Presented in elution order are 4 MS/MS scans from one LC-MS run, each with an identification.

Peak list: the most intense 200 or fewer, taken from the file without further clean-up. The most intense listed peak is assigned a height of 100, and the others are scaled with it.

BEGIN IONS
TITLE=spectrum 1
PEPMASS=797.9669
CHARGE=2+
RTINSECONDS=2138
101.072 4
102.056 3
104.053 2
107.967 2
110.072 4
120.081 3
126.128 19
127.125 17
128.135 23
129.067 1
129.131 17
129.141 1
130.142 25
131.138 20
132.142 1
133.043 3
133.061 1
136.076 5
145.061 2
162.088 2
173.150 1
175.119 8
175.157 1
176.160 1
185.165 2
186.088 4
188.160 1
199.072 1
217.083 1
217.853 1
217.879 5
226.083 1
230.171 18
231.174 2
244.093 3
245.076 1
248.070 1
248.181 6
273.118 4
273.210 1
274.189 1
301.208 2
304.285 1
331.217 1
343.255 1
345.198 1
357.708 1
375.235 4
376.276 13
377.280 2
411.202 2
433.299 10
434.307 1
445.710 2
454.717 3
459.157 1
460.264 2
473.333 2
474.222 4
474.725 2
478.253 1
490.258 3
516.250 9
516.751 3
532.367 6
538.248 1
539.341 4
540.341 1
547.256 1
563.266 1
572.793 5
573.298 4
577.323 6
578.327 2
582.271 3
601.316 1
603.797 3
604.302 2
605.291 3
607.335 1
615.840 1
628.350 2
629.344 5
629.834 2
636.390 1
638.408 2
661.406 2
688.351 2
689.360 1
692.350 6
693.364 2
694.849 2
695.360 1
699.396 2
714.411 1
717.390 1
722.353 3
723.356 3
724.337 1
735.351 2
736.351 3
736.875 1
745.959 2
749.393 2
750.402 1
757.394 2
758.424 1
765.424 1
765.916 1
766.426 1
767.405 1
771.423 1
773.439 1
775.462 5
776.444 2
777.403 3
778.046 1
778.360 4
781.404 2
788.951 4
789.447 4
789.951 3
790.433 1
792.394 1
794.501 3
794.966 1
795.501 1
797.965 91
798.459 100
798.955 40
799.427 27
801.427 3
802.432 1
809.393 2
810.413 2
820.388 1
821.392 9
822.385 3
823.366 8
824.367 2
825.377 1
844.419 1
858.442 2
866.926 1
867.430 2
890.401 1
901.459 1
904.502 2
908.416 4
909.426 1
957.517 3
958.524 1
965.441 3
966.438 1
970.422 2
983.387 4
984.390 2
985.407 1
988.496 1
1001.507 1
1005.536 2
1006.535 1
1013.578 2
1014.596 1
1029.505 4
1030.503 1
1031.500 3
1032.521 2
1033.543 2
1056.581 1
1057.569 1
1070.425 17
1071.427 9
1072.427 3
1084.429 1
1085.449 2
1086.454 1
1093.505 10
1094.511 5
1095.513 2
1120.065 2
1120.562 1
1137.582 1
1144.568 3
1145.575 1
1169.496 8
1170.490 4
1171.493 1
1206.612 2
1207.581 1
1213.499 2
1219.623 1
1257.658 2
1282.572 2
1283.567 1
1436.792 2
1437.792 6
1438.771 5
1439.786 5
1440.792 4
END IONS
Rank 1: [TMT6plex]-AGNESLGVVYK[TMT6plex] (probable, 90%)
Theoretical neutral mass: 1593.9132 Da
Backbone bonds with an ion: 8 of 10
Explained peaks:
m/z 376.276: y1+ +K[TMT6plex]
m/z 539.341: y2+ +Y
m/z 638.408: y3+ +V
m/z 794.501: y5+ +GV
m/z 301.208: b1+ +[TMT6plex]-A
m/z 601.316: b4+ +GNE
m/z 688.351: b5+ +S
m/z 801.427: b6+ +L
m/z 858.442: b7+ +G
m/z 957.517: b8+ +V
m/z 1056.581: b9+ +V
m/z 273.210: a1+
m/z 773.439: a6+
m/z 788.951: prec-H2O++
m/z 797.965: prec++
m/z 102.056: E immonium
m/z 136.076: Y immonium
m/z 230.171: tag ion
m/z 126.128: reporter
m/z 127.125: reporter
m/z 128.135: reporter
m/z 129.131: reporter
m/z 129.141: reporter
m/z 130.142: reporter
m/z 131.138: reporter
m/z 132.142: reporter iso1
m/z 231.174: tag ion iso1
m/z 377.280: y1+ iso1
m/z 540.341: y2+ iso1
m/z 689.360: b5+ iso1
m/z 789.447: prec-H2O++ iso1
m/z 789.951: prec-H2O++ iso2
m/z 795.501: y5+ iso1
m/z 798.459: prec++ iso1
m/z 798.955: prec++ iso2
m/z 802.432: b6+ iso1
m/z 958.524: b8+ iso1

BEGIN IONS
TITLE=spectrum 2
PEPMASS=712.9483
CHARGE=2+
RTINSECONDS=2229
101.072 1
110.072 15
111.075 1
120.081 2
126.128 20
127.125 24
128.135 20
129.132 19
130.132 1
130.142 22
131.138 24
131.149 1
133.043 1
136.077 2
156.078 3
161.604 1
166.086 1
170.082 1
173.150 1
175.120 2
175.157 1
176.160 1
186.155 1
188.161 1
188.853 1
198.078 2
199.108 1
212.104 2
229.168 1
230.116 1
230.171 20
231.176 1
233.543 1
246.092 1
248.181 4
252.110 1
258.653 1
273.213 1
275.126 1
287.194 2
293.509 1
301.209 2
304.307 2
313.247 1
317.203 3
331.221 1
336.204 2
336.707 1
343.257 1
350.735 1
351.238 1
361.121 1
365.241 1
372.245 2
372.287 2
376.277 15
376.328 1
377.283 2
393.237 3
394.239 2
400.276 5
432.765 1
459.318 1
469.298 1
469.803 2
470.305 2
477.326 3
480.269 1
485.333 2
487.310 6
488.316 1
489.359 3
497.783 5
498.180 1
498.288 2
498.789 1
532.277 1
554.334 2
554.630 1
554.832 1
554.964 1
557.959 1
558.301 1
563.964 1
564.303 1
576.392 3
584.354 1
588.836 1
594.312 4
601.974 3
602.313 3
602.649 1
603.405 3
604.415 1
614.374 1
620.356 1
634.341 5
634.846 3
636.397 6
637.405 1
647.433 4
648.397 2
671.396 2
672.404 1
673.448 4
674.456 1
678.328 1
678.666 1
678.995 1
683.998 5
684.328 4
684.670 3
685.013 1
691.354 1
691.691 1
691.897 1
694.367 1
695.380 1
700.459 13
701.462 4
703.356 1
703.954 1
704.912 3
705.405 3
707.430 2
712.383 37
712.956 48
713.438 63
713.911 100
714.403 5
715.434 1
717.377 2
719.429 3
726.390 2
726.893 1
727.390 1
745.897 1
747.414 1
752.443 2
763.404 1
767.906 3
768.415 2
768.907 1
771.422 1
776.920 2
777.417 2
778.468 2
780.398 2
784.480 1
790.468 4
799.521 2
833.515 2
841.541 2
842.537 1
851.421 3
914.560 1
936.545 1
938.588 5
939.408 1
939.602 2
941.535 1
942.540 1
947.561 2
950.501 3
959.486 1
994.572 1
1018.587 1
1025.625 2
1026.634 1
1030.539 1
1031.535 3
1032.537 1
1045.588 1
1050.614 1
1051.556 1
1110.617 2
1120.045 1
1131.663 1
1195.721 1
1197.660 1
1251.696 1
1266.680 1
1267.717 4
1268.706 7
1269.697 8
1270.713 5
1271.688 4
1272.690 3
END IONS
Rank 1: [TMT6plex]-GISPPAPSLK[TMT6plex] (secure, 99%)
Theoretical neutral mass: 1423.8804 Da
Backbone bonds with an ion: 8 of 9
Explained peaks:
m/z 376.277: y1+ +K[TMT6plex]
m/z 489.359: y2+ +L
m/z 576.392: y3+ +S
m/z 673.448: y4+ +P
m/z 841.541: y6+ +PA
m/z 938.588: y7+ +P
m/z 469.803: y7++
m/z 1025.625: y8+ +S
m/z 287.194: b1+ +[TMT6plex]-G
m/z 400.276: b2+ +I
m/z 487.310: b3+ +S
m/z 584.354: b4+ +P
m/z 752.443: b6+ +PA
m/z 936.545: b8+ +PS
m/z 469.298: b3-H2O+
m/z 372.287: a2+
m/z 459.318: a3+
m/z 703.954: prec-H2O++
m/z 230.171: tag ion
m/z 126.128: reporter
m/z 127.125: reporter
m/z 128.135: reporter
m/z 129.132: reporter
m/z 130.132: reporter
m/z 130.142: reporter
m/z 131.138: reporter
m/z 131.149: reporter
m/z 231.176: tag ion iso1
m/z 377.283: y1+ iso1
m/z 470.305: y7++ iso1
m/z 488.316: b3+ iso1
m/z 674.456: y4+ iso1
m/z 842.537: y6+ iso1
m/z 1026.634: y8+ iso1
Further peaks fit a co-eluting peptide: [TMT6plex]-AALYAAPYK[TMT6plex] (2+, m/z 713.43): b2+ 372.245, b3+ 485.333, y3+ 636.397, b4+ 648.397, y4+ 707.430, b5+ 719.429, y5+ 778.468, b6+ 790.468, y6+ 941.535

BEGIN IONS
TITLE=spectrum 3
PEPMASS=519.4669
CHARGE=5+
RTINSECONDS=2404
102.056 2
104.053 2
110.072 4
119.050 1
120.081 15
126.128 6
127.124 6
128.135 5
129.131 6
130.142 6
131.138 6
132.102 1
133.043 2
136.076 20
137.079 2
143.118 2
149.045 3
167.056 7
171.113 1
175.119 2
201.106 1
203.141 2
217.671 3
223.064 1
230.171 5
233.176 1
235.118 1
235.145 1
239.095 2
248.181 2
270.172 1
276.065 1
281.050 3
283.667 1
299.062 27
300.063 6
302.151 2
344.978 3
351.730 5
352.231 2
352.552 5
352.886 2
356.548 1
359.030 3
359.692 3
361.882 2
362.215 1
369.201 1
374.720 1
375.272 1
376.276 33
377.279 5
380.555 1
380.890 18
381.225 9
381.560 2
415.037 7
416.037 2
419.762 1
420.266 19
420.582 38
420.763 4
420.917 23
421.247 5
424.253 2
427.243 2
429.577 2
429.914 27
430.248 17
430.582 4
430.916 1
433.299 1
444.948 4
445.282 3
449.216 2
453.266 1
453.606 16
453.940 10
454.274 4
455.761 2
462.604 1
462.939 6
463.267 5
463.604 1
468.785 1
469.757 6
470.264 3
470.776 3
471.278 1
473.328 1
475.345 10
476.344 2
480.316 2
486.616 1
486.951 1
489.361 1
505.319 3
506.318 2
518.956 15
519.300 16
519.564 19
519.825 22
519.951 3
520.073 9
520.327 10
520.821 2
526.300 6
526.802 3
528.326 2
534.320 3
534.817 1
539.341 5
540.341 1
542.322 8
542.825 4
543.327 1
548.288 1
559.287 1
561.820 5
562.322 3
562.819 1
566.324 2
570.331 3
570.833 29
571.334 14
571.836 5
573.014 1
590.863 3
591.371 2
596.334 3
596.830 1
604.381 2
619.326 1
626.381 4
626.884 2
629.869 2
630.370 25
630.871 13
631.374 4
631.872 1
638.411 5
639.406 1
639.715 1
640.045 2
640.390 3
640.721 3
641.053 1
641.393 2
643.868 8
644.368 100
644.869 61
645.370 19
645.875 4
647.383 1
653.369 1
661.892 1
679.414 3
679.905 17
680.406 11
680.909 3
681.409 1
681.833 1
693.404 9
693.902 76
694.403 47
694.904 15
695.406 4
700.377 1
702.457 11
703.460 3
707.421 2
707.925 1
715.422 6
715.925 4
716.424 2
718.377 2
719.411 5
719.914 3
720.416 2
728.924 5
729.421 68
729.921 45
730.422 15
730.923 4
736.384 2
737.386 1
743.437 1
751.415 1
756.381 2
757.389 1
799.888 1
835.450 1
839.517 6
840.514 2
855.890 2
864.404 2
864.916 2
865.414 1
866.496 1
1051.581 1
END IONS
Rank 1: [TMT6plex]-QAHLC[Carbamidomethyl]VLASNC[Carbamidomethyl]DEPMYVK[TMT6plex] (probable, 90%)
Theoretical neutral mass: 2592.2904 Da
Backbone bonds with an ion: 10 of 17
Explained peaks:
m/z 376.276: y1+ +K[TMT6plex]
m/z 475.345: y2+ +V
m/z 638.411: y3+ +Y
m/z 866.496: y5+ +PM
m/z 566.324: b3+ +[TMT6plex]-QAH
m/z 283.667: b3++
m/z 679.414: b4+ +L
m/z 469.757: b6++ +C[Carbamidomethyl]V
m/z 1051.581: b7+ +L
m/z 526.300: b7++
m/z 561.820: b8++ +A
m/z 799.888: b12++
m/z 864.404: b13++ +E
m/z 596.334: b9-H2O++
m/z 855.890: b13-NH3++
m/z 102.056: E immonium
m/z 104.053: M immonium
m/z 110.072: H immonium
m/z 133.043: C(cam) immonium
m/z 136.076: Y immonium
m/z 230.171: tag ion
m/z 126.128: reporter
m/z 127.124: reporter
m/z 128.135: reporter
m/z 129.131: reporter
m/z 130.142: reporter
m/z 131.138: reporter
m/z 137.079: Y immonium iso1
m/z 377.279: y1+ iso1
m/z 526.802: b7++ iso1
m/z 562.322: b8++ iso1
m/z 562.819: b8++ iso2
m/z 596.830: b9-H2O++ iso1

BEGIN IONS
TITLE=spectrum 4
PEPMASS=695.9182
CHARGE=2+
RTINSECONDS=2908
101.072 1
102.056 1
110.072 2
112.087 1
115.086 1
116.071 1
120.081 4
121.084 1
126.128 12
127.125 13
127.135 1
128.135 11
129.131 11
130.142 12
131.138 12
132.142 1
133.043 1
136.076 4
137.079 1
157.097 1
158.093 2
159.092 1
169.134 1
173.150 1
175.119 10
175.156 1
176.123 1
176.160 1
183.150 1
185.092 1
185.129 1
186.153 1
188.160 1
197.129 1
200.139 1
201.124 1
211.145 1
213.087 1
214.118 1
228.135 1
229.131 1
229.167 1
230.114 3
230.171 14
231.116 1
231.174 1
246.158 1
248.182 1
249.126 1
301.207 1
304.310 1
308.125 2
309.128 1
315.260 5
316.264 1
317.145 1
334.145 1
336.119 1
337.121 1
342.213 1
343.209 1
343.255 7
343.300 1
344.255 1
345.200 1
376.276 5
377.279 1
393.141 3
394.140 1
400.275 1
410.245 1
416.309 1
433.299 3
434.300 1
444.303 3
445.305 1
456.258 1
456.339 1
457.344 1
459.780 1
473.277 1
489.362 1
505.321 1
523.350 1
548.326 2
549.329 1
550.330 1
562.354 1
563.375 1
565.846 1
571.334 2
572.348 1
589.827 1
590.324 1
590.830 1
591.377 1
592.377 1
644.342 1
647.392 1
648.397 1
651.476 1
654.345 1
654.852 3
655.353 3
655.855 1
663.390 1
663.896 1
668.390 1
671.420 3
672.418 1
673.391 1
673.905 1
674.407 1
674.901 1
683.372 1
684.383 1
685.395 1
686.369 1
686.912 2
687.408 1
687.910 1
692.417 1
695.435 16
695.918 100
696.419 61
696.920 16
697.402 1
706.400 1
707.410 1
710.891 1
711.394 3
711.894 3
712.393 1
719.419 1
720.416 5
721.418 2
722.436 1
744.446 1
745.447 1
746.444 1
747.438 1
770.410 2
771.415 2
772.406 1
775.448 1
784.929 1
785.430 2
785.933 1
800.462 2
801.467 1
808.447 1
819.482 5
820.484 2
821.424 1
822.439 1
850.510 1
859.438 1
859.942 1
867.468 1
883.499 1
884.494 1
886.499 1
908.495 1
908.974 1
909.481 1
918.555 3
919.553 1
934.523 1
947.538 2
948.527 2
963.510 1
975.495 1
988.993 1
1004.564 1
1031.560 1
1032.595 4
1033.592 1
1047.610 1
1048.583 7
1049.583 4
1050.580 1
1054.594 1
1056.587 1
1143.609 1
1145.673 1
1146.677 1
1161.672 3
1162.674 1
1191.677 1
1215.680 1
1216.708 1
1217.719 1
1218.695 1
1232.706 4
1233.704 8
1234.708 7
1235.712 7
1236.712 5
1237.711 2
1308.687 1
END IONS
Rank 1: [TMT6plex]-LTFEVVNLAR (secure, 99%)
Theoretical neutral mass: 1389.8183 Da
Backbone bonds with an ion: 9 of 9
Explained peaks:
m/z 175.119: y1+ +R
m/z 246.158: y2+ +A
m/z 473.277: y4+ +NL
m/z 572.348: y5+ +V
m/z 671.420: y6+ +V
m/z 800.462: y7+ +E
m/z 947.538: y8+ +F
m/z 1048.583: y9+ +T
m/z 343.255: b1+ +[TMT6plex]-L
m/z 444.303: b2+ +T
m/z 591.377: b3+ +F
m/z 720.416: b4+ +E
m/z 819.482: b5+ +V
m/z 918.555: b6+ +V
m/z 1032.595: b7+ +N
m/z 1145.673: b8+ +L
m/z 1216.708: b9+ +A
m/z 158.093: y1-NH3+
m/z 229.131: y2-NH3+
m/z 342.213: y3-NH3+
m/z 456.258: y4-NH3+
m/z 1031.560: y9-NH3+
m/z 315.260: a1+
m/z 416.309: a2+
m/z 563.375: a3+
m/z 692.417: a4+
m/z 686.912: prec-H2O++
m/z 695.918: prec++
m/z 185.129: internal LA
m/z 200.139: internal NL-CO
m/z 214.118: internal VN
m/z 228.135: internal NL
m/z 102.056: E immonium
m/z 112.087: R-NH3 immonium
m/z 120.081: F immonium
m/z 230.171: tag ion
m/z 126.128: reporter
m/z 127.125: reporter
m/z 127.135: reporter
m/z 128.135: reporter
m/z 129.131: reporter
m/z 130.142: reporter
m/z 131.138: reporter
m/z 121.084: F immonium iso1
m/z 132.142: reporter iso1
m/z 176.123: y1+ iso1
m/z 231.174: tag ion iso1
m/z 316.264: a1+ iso1
m/z 344.255: b1+ iso1
m/z 445.305: b2+ iso1
m/z 592.377: b3+ iso1
m/z 672.418: y6+ iso1
m/z 687.408: prec-H2O++ iso1
m/z 687.910: prec-H2O++ iso2
m/z 696.419: prec++ iso1
m/z 696.920: prec++ iso2
m/z 721.418: b4+ iso1
m/z 801.467: y7+ iso1
m/z 820.484: b5+ iso1
m/z 919.553: b6+ iso1
m/z 1033.592: b7+ iso1
m/z 1049.583: y9+ iso1
m/z 1050.580: y9+ iso2
m/z 1146.677: b8+ iso1
m/z 1217.719: b9+ iso1

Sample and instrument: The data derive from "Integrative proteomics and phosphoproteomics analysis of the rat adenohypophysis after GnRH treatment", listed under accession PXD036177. The origin of the sample is Rattus norvegicus. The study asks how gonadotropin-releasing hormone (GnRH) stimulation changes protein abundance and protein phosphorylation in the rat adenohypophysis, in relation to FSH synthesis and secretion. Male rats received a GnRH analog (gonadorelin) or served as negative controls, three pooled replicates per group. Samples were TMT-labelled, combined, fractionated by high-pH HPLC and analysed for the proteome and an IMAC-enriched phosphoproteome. Sample details: material: adenohypophysis; multiplexed conditions: negative control and GnRH (gonadorelin) treated. The digestion used trypsin. How were the spectra acquired? On Q Exactive HF, using HCD.